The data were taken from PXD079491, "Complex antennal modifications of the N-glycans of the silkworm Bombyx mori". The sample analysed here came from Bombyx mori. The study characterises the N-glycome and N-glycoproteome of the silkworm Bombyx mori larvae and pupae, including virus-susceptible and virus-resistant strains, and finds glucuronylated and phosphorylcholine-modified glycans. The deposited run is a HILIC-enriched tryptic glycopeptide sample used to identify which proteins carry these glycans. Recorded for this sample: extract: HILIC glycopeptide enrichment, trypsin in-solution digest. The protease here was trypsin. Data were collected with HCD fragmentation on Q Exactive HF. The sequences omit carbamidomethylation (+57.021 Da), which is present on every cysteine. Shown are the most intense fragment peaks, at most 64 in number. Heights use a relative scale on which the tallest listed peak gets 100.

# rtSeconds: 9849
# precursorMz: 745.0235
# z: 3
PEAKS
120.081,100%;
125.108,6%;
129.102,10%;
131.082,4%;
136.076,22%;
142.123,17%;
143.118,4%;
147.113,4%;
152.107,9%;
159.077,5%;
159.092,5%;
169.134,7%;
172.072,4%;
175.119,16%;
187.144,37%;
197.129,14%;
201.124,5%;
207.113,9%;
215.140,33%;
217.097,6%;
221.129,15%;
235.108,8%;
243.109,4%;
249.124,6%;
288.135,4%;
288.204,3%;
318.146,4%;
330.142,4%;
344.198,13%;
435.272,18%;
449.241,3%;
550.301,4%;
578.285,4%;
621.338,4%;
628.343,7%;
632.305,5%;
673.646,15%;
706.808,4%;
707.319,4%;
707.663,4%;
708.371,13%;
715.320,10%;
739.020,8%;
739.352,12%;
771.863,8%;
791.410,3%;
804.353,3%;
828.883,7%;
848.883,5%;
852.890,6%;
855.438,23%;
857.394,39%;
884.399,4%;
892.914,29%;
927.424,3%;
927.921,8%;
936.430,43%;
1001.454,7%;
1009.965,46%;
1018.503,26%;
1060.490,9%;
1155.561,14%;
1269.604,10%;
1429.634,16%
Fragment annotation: [(120.081, "imm. F"), (131.082, "SA-CO internal"), (136.076, "imm. Y"), (159.077, "SA internal"), (172.072, "GN internal"), (175.119, "y1"), (187.144, "a2"), (197.129, "b2-H2O"), (207.113, "FS-CO internal"), (215.140, "b2"), (217.097, "FS-H2O internal"), (221.129, "TF-CO internal"), (235.108, "FS internal"), (243.109, "AGN internal"), (249.124, "TF internal"), (288.204, "y2"), (330.142, "SAGN internal"), (344.198, "b3-H2O"), (435.272, "y3"), (449.241, "b4"), (550.301, "y4"), (578.285, "y9++"), (621.338, "y5"), (673.646, "y17+++"), (706.808, "y11-NH3++"), (708.371, "y6"), (715.320, "y11++"), (739.020, "precursor-H2O+++"), (739.352, "precursor-NH3+++"), (771.863, "y12++"), (828.883, "y13++"), (848.883, "y14-NH3++"), (855.438, "y7"), (857.394, "y14++"), (884.399, "y15-NH3++"), (892.914, "y15++"), (927.424, "y16-H2O++"), (927.921, "y16-NH3++"), (936.430, "y16++"), (1009.965, "y17++"), (1018.503, "y8"), (1060.490, "y18++"), (1155.561, "y9"), (1269.604, "y10"), (1429.634, "y11")]
Potential peptides:
1. LTFSAGNICNHYFSADFLR: high, 99%
Formula: C101H145N27O29S; Theoretical neutral mass: 2232.0422 Da; Mass error: +2.9 ppm; Share of listed intensity explained: 86%; Bond coverage: 18 of 18; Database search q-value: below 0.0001; Protein's organism: Bombyx mori